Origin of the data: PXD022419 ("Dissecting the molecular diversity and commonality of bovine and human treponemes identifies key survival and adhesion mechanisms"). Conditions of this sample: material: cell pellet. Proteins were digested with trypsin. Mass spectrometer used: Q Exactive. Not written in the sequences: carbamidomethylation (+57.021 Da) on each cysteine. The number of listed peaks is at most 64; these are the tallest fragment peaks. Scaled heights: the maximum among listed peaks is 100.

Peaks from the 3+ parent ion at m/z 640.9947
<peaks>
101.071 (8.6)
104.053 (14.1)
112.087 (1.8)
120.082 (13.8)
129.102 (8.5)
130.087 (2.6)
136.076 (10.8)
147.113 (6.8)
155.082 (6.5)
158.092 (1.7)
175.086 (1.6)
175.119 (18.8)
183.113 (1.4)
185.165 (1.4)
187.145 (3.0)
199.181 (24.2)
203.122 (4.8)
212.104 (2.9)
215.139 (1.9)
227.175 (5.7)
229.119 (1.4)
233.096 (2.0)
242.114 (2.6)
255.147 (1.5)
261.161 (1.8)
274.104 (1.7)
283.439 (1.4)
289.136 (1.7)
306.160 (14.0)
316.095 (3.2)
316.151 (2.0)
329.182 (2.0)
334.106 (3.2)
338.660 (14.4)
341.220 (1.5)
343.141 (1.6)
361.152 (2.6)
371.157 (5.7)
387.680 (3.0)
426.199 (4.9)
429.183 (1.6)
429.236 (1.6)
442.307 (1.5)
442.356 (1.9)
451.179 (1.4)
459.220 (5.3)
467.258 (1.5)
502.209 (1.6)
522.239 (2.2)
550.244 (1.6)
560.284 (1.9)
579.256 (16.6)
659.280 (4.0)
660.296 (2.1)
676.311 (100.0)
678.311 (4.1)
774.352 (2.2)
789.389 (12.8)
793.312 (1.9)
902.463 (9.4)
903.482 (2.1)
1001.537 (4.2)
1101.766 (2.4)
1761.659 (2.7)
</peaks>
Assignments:
  175.119 y1
  306.160 y2
  522.239 y4
  579.256 y5
  676.311 y6
  338.660 y6^2+
  789.389 y7
  902.463 y8
  1001.537 y9
  227.175 b2
  429.236 b4
  560.284 b5
  158.092 y1-17
  289.136 y2-17
  659.280 y6-17
  774.352 b7-18
  199.181 a2
  155.082 internal PG
  229.119 internal ID
  233.096 internal MT
  242.114 internal PGS
  274.104 internal GSE
  316.095 internal DSM-18
  316.151 internal IDS
  329.182 internal TQV
  334.106 internal DSM
  341.220 internal QVL
  371.157 internal PGSE
  101.071 imm Q
  104.053 imm M
  112.087 imm R-17
Possible identities:
1. IIDSMMTQVLLPGSEMR (confidence 99%)
Mods: none
Elemental formula: C81H141N21O26S3
Precursor error: +5.4 ppm
Intensity explained: 73%
Backbone bonds with an ion: 11 of 16
Protein: 1-acyl-sn-glycerol-3-phosphate acyltransferase (FUT82_00990, A0A0B7GYV1)
Neutral mass: 1919.962 Da
Residues the ladder does not order: D3-S4, M6-Q8, S14-E15